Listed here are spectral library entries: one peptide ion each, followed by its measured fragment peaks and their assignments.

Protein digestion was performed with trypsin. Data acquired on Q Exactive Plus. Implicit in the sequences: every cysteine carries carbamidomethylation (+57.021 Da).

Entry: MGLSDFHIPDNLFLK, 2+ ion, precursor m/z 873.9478
120.081 : 40 = F immonium | 129.102 : 19 = y1-H2O | 130.065 : 4 | 130.086 : 16 = y1-NH3 | 136.075 : 19 | 147.112 : 25 = y1 | 159.092 : 11 | 185.163 : 4 |
189.069 : 14 = b2 | 201.123 : 10 = internal LS | 214.119 : 6 | 226.117 : 4 | 228.132 : 4 = internal NL | 233.164 : 4 | 244.165 : 11 | 251.149 : 4 = internal HI |
260.196 : 22 = y2 | 285.135 : 3 = internal FH | 302.154 : 4 = b3 | 313.093 : 4 | 327.130 : 4 = internal PDN | 345.103 : 11 | 407.265 : 15 = y3 | 412.220 : 4 |
428.153 : 4 | 440.211 : 12 = internal IPDN | 444.172 : 10 | 458.187 : 5 | 486.205 : 4 = b5-H2O | 504.210 : 6 = b5 | 558.256 : 4 | 559.289 : 5 |
570.252 : 5 | 576.336 : 4 | 587.283 : 11 = internal PDNLF | 600.278 : 4 | 634.392 : 13 = y5 | 670.817 : 4 = b12^2 | 672.368 : 5 | 683.338 : 4 |
700.366 : 6 = internal PDNLFL | 760.336 : 19 | 763.371 : 3 | 788.339 : 48 = b7 | 837.430 : 4 | 846.471 : 100 = y7 | 862.484 : 5 | 901.421 : 58 = b8 |
959.555 : 19 = y8 | 976.525 : 4 | 1027.607 : 4 | 1074.598 : 5 | 1076.595 : 6 | 1096.615 : 16 = y9 | 1113.493 : 4 = b10 | 1188.685 : 6 |
1189.681 : 13 | 1209.561 : 5 | 1227.543 : 18 = b11 | 1243.675 : 4 = y10 | 1340.635 : 16 = b12 | 1417.782 : 4 | 1445.711 : 4 | 1487.705 : 10 = b13
Match confidence: confident

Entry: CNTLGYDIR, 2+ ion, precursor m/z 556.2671
84.045 : 12 | 84.081 : 16 | 86.097 : 90 = L/I immonium | 97.445 : 8 | 102.055 : 7 | 110.071 : 13 | 120.081 : 15 | 125.106 : 4 |
129.102 : 22 | 130.086 : 6 | 133.043 : 5 = a1 | 136.076 : 12 = Y immonium | 142.123 : 13 | 143.118 : 5 | 147.112 : 14 | 169.134 : 6 |
171.149 : 4 | 175.119 : 13 = y1 | 187.144 : 25 | 197.129 : 5 | 201.124 : 4 | 215.139 : 11 | 230.059 : 7 | 244.129 : 4 |
247.110 : 6 | 275.080 : 6 = b2 | 288.202 : 37 = y2 | 327.173 : 5 | 333.211 : 5 | 358.119 : 5 = b3-H2O | 376.130 : 5 = b3 | 421.234 : 4 |
501.314 : 6 | 502.318 : 14 | 543.289 : 11 | 611.321 : 5 | 623.314 : 27 = y5 | 631.353 : 100 | 667.401 : 4 | 719.415 : 7 |
725.346 : 5 | 726.345 : 6 | 736.391 : 7 = y6 | 837.448 : 14 = y7 | 896.450 : 23 | 997.501 : 11
Match confidence: probable

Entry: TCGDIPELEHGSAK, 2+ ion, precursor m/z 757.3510
106.023 : 2 | 119.082 : 33 | 129.102 : 2 = y1-H2O | 133.043 : 2 = C(cam) immonium | 145.097 : 2 | 171.076 : 2 | 201.124 : 3 = y2-NH3 | 218.059 : 2 = internal CG |
227.048 : 8 | 227.101 : 2 = internal PE | 228.097 : 2 | 234.090 : 9 = a2 | 248.111 : 2 | 262.085 : 31 = b2 | 303.177 : 7 | 319.106 : 6 = b3 |
330.147 : 3 | 333.085 : 21 = internal CGD | 362.203 : 10 = y4 | 369.175 : 2 | 416.123 : 7 = b4-H2O | 418.172 : 2 | 434.134 : 44 = b4 | 446.172 : 2 = internal CGDI |
481.252 : 2 = y5-H2O | 499.262 : 20 = y5 | 502.197 : 2 | 519.223 : 13 = a5 | 529.207 : 7 = b5-H2O | 547.215 : 3 = b5 | 606.284 : 8 = internal PELEH | 606.622 : 2 |
628.302 : 4 = y6 | 663.304 : 3 = internal PELEHG | 741.387 : 7 = y7 | 750.340 : 3 | 821.376 : 3 | 839.391 : 3 | 870.428 : 3 = y8 | 931.464 : 3 |
949.464 : 10 = y9-H2O | 967.482 : 100 = y9 | 1080.556 : 9 = y10 | 1252.615 : 21 = y12
Match confidence: confident